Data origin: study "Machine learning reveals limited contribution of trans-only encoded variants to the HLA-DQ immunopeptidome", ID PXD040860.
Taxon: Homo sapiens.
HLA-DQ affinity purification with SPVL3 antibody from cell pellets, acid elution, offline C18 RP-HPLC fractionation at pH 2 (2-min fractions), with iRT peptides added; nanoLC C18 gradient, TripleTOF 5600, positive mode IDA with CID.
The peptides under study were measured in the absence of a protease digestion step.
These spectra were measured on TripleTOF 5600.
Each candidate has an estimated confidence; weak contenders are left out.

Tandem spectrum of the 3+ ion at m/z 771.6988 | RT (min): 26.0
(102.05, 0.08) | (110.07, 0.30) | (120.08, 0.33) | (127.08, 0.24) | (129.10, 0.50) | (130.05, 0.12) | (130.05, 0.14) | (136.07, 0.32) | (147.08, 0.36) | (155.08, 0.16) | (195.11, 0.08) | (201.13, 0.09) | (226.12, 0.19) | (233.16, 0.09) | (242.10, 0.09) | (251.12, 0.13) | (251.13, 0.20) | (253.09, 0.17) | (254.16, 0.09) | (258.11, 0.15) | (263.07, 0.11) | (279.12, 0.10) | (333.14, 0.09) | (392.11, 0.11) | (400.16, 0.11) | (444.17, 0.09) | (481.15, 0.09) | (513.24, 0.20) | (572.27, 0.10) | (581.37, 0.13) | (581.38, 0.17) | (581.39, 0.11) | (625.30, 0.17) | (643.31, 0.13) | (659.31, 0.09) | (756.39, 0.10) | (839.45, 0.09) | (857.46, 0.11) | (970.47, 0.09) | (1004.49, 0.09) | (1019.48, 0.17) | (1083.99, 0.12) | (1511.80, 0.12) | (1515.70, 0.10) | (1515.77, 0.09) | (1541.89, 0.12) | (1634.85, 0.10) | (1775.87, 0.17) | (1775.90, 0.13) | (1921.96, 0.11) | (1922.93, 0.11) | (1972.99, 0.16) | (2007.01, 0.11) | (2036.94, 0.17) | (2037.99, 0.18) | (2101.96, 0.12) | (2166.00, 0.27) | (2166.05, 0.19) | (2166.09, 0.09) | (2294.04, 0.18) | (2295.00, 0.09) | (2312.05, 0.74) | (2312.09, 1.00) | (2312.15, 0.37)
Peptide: GPSSDKALTFMKDHFLM(+15.99)DEQ (prob. 0.80) or GPSSDKALTFM(+15.99)KDHFLMDEQ (prob. 0.15)
The doubt is over which residue is modified.
From protein: Semaphorin-4A (SEMA4A, Q9H3S1)
Species: Homo sapiens
Neutral mass: 2312.075 Da
Fragment ions, taking the likeliest candidate: 102.05 is E immonium, 110.07 is H immonium, 120.08 is F immonium, 127.08 is a2, 130.05 is y1-NH3, 147.08 is y1, 155.08 is b2, 242.10 is b3, 258.11 is y2-H2O, 392.11 is int. M(+15.99)DE, 400.16 is int. DHF, 444.17 is b5, 513.24 is int. DHFL, 572.27 is b6, 625.30 is b7-H2O, 643.31 is b7, 756.39 is b8, 839.45 is b9-H2O, 857.46 is b9, 1004.49 is b10, 1019.48 is b18 2+, 1083.99 is b19 2+, 1515.70 is b14, 1775.87 is b16, 1922.93 is b17, 2037.99 is b18